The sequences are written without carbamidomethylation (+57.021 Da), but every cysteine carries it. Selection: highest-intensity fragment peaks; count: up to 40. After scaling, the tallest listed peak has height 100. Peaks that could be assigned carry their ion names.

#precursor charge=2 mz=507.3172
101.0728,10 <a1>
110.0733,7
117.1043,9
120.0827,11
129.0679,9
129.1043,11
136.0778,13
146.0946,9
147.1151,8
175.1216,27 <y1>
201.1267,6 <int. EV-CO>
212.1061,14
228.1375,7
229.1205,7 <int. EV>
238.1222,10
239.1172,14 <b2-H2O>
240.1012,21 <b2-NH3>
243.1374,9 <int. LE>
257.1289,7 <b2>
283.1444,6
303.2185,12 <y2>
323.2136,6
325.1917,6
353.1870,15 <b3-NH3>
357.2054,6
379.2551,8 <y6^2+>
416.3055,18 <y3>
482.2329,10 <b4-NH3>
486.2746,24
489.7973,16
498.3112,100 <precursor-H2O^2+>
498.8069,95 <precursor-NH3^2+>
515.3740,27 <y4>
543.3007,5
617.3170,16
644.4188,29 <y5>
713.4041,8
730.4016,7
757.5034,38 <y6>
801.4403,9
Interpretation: QQLEVIKR
How sure: 99%
Mods: none
Monoisotopic mass: 1012.6029 Da
Mass error: +16.7 ppm
Share of listed intensity explained: 68%
Backbone bonds with an ion: 6 of 7
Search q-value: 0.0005
Precursor neutral mass: 1012.620 Da
Order taken from the database: none

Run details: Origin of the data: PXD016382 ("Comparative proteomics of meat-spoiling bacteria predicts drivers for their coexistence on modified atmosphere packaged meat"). Experimental condition: material: bacterial cells; medium: meat simulation medium; time: exponential growth phase. enzyme=trypsin. Mass spectrometer Q Exactive HF-X, fragmentation HCD.